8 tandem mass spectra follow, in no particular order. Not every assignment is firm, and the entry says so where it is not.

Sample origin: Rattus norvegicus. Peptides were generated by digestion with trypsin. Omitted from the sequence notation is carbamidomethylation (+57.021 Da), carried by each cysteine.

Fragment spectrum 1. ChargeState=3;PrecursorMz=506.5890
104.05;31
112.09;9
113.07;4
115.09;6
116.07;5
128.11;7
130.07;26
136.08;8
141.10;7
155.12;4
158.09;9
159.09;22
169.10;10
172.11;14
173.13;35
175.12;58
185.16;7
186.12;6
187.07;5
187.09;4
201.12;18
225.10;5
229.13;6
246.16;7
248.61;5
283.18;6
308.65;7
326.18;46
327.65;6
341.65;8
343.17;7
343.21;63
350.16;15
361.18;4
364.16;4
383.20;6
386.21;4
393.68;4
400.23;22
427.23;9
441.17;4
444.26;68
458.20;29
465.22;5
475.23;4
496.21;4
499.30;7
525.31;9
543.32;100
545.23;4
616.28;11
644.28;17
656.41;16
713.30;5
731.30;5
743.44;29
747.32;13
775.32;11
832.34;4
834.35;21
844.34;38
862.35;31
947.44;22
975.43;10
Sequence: GERDWMSIVTPAR [99%]
Precursor error: -0.3 ppm; Share of listed intensity explained: 79%; Backbone bonds with an ion: 11 of 12; Order taken from the database: G1-E2
Peak identities:
175.12 y1
246.16 y2
343.21 y3
172.11 y3^2+
444.26 y4
543.32 y5
656.41 y6
743.44 y7
187.07 b2
343.17 b3
458.20 b4
644.28 b5
775.32 b6
862.35 b7
975.43 b8
158.09 y1-NH3
229.13 y2-NH3
326.18 y3-NH3
427.23 y4-NH3
525.31 y5-H2O
441.17 b4-NH3
844.34 b7-H2O
616.28 a5
747.32 a6
834.35 a7
947.44 a8
141.10 internal PA-CO
169.10 internal PA
173.13 internal SI-CO
201.12 internal SI
104.05 M immonium
112.09 R-NH3 immonium
159.09 W immonium

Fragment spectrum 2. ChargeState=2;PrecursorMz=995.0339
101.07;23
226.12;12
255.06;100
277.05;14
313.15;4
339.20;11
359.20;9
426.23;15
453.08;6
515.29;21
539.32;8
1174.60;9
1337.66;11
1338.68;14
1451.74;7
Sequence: SPQLLIYSATSLADGIPSR [90%]
Precursor error: -2.3 ppm; Share of listed intensity explained: 39%; Backbone bonds with an ion: 6 of 18; Order taken from the database: S1-Q3, S8-I16, P17-R19
Peak identities:
359.20 y3
1174.60 y12
1337.66 y13
313.15 b3
426.23 b4
539.32 b5
339.20 internal PQL
101.07 Q immonium
1338.68 y13 iso1

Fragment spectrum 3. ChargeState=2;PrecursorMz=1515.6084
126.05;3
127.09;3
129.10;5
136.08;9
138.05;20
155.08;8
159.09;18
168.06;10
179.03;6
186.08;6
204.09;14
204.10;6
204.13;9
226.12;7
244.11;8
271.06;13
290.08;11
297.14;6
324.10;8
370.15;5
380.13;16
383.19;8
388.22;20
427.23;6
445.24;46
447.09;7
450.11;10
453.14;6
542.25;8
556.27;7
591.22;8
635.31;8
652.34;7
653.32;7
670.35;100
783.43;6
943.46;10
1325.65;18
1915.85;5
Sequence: GDGWYCECSPGFCEPGLDCLPQGPSGK [90%]
Precursor error: -2.2 ppm; Share of listed intensity explained: 73%; Backbone bonds with an ion: 8 of 26; Order taken from the database: G1-S9, P10-E14, P15-D18, P21-Q22, P24-S25, G26-K27
Peak identities:
204.13 y2
388.22 y4
445.24 y5
670.35 y7
783.43 y8
943.46 y9
1325.65 y13
1915.85 y18
129.10 y1-H2O
427.23 y5-H2O
556.27 y6-NH3
652.34 y7-H2O
653.32 y7-NH3
127.09 internal PG-CO
155.08 internal PG
226.12 internal PQ
244.11 internal GW
290.08 internal CE
324.10 internal YC
383.19 internal PGLD
450.11 internal CEC
453.14 internal YCE
591.22 internal PGFCE
136.08 Y immonium
159.09 W immonium

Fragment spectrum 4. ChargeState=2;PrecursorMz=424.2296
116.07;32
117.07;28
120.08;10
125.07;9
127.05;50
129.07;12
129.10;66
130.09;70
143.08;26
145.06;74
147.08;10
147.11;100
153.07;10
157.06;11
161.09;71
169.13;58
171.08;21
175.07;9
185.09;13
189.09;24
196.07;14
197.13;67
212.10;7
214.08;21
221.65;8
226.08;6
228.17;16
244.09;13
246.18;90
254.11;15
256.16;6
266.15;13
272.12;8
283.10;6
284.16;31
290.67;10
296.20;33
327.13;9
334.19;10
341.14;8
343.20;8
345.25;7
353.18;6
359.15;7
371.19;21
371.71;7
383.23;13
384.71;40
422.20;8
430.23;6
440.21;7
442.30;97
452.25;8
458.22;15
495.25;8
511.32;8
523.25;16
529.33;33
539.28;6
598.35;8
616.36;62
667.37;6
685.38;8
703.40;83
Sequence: unknown

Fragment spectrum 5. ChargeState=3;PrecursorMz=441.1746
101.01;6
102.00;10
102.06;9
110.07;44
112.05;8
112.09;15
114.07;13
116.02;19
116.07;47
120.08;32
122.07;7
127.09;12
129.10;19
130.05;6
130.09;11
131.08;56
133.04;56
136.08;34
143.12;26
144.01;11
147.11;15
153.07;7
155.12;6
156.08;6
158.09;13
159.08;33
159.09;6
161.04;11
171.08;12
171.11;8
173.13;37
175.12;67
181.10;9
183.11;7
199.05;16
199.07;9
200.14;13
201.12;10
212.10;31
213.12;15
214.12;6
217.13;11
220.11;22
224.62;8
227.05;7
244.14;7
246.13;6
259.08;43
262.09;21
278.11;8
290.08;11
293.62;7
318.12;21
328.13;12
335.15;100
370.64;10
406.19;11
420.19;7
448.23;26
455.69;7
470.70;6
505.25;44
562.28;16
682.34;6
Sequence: no confident match

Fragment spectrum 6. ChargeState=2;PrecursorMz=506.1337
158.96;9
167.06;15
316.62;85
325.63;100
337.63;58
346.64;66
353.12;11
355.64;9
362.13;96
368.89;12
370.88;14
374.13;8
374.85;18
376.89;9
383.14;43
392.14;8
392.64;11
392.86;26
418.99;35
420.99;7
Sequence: not identified

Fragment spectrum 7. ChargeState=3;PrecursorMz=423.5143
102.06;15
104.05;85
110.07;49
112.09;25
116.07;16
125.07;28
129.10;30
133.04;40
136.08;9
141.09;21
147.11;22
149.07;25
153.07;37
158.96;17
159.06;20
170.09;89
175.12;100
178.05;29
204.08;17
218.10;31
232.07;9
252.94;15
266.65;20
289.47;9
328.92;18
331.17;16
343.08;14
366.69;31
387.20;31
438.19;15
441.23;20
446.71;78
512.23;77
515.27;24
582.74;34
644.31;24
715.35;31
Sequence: NMMCAESNRR [98%]
Precursor error: -0.7 ppm; Share of listed intensity explained: 55%; Backbone bonds with an ion: 6 of 9; Order taken from the database: N1-M2, S7-R9
Peak identities:
175.12 y1
266.65 y4^2+
331.17 y5^2+
366.69 y6^2+
446.71 y7^2+
512.23 y8^2+
515.27 y4-NH3
644.31 y5-NH3
715.35 y6-NH3
438.19 y7-NH3^2+
218.10 a2
204.08 internal CA-CO
232.07 internal CA
102.06 E immonium
104.05 M immonium
112.09 R-NH3 immonium
133.04 C(cam) immonium

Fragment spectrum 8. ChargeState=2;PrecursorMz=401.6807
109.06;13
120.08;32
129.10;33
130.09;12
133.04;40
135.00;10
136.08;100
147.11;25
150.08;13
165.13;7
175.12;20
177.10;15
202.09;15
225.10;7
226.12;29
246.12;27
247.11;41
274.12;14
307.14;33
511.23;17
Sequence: no reliable match